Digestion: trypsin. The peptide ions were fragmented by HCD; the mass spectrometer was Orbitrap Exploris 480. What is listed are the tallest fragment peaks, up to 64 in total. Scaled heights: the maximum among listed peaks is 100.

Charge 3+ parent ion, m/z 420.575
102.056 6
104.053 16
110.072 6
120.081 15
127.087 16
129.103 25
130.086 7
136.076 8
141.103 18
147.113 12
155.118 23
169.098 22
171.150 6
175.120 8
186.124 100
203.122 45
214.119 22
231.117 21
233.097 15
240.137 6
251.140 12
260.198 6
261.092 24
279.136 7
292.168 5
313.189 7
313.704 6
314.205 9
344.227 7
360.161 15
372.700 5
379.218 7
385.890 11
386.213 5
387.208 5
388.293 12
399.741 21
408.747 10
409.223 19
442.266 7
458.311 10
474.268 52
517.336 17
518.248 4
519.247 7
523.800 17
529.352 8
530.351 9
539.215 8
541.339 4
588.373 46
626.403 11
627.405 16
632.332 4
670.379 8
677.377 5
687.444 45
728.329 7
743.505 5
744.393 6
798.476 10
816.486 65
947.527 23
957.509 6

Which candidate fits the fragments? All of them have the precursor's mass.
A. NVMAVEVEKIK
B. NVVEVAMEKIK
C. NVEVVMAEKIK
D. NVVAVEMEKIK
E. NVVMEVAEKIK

The answer is E.

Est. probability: 99%
Annotated peaks:
102.056 imm E
104.053 imm M
129.103 y1-H2O
130.086 y1-NH3
147.113 y1
186.124 a2
203.122 VM-CO internal
214.119 b2
231.117 VM internal
233.097 ME-CO internal
260.198 y2
261.092 ME internal
313.189 b3
344.227 y6++
360.161 VME internal
388.293 y3
399.741 y7-H2O++
408.747 y7++
442.266 AEKI internal
474.268 y8++
517.336 y4
523.800 y9++
588.373 y5
687.444 y6
798.476 y7-H2O
816.486 y7
947.527 y8